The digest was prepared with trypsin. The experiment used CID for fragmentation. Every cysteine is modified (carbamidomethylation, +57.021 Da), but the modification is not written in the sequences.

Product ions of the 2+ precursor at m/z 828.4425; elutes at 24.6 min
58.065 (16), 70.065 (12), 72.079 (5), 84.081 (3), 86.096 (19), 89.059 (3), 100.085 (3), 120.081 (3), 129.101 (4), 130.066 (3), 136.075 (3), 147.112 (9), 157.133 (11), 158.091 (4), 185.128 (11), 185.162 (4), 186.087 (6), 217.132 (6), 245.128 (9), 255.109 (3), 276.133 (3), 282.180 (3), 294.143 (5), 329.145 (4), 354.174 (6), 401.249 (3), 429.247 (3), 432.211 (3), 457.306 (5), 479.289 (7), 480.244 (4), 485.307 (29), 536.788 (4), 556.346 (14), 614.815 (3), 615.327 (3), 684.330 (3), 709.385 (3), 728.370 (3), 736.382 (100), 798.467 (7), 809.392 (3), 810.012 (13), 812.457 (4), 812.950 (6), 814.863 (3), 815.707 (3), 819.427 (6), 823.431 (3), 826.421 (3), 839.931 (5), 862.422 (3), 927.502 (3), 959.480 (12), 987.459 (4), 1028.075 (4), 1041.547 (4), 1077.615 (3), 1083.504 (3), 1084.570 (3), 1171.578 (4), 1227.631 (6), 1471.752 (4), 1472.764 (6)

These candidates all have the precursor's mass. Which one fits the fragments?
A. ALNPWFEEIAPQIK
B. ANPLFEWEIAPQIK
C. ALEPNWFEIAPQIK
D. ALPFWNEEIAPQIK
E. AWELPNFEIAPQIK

D, i.e. ALPFWNEEIAPQIK.

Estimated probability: 99%
What each peak is: 147.11: y1; 485.31: y4; 556.35: y5; 798.47: y7; 927.50: y8; 1041.55: y9; 1227.63: y10; 1471.75: y12; 736.38: y12²⁺; 185.13: b2; 282.18: b3; 429.25: b4; 615.33: b5; 987.46: b8; 1171.58: b10; 129.10: y1-H2O; 1083.50: b9-NH3; 157.13: a2; 819.43: precursor-H2O²⁺; 217.13: int PF-CO; 245.13: int PF; 70.07: imm(P); 84.08: imm(K-NH3); 86.10: imm(L/I); 120.08: imm(F); 1472.76: y12+i